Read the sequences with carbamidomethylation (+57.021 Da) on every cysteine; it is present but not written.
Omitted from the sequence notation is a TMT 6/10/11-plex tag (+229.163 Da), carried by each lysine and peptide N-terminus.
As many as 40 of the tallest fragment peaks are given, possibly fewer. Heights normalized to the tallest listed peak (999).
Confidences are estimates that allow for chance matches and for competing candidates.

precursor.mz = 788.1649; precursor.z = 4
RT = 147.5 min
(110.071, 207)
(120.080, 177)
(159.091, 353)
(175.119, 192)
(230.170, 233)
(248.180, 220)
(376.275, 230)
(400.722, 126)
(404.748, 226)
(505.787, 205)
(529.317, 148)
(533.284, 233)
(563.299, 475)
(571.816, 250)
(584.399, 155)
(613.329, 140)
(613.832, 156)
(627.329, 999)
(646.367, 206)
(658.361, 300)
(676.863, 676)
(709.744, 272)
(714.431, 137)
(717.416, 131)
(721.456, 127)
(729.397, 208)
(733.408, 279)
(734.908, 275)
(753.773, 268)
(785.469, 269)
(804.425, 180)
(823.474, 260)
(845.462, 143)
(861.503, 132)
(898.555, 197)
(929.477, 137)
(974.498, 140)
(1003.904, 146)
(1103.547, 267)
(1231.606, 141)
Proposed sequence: LQIHSMADQVLPLGWQEEQAITWAR (99%)
PTMs: only the fixed ones
Elemental formula: C139[13C]4H222N37[15N]O40S
Theoretical neutral mass: 3148.6331 Da
Share of listed intensity explained: 55%
Bonds covered: 15 of 24
Source protein: Amine oxidase (AOC1, A0ABI7XRB1)
Species: Felis catus
Neutral mass: 3148.630 Da
Peak identities:
(110.071, 207) [imm H]
(120.080, 177) [n/a]
(159.091, 353) [imm W]
(175.119, 192) [y1]
(230.170, 233) [cleaved tag]
(248.180, 220) [n/a]
(376.275, 230) [n/a]
(400.722, 126) [n/a]
(404.748, 226) [b5 2+]
(505.787, 205) [b7 2+]
(529.317, 148) [n/a]
(533.284, 233) [y4]
(563.299, 475) [b8 2+]
(571.816, 250) [n/a]
(584.399, 155) [b3]
(613.329, 140) [n/a]
(613.832, 156) [n/a]
(627.329, 999) [b9 2+]
(646.367, 206) [y5]
(658.361, 300) [n/a]
(676.863, 676) [b10 2+]
(709.744, 272) [n/a]
(714.431, 137) [n/a]
(717.416, 131) [n/a]
(721.456, 127) [b4]
(729.397, 208) [n/a]
(733.408, 279) [b11 2+]
(734.908, 275) [n/a]
(753.773, 268) [n/a]
(785.469, 269) [n/a]
(804.425, 180) [n/a]
(823.474, 260) [n/a]
(845.462, 143) [y7]
(861.503, 132) [n/a]
(898.555, 197) [n/a]
(929.477, 137) [n/a]
(974.498, 140) [y8]
(1003.904, 146) [n/a]
(1103.547, 267) [y9]
(1231.606, 141) [y10]

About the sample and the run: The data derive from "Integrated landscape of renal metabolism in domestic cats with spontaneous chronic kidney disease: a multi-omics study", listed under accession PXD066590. This one is from Felis catus. Sample details: material: kidney medulla. Protein digestion was performed with trypsin. Spectra were acquired on Orbitrap Fusion Lumos.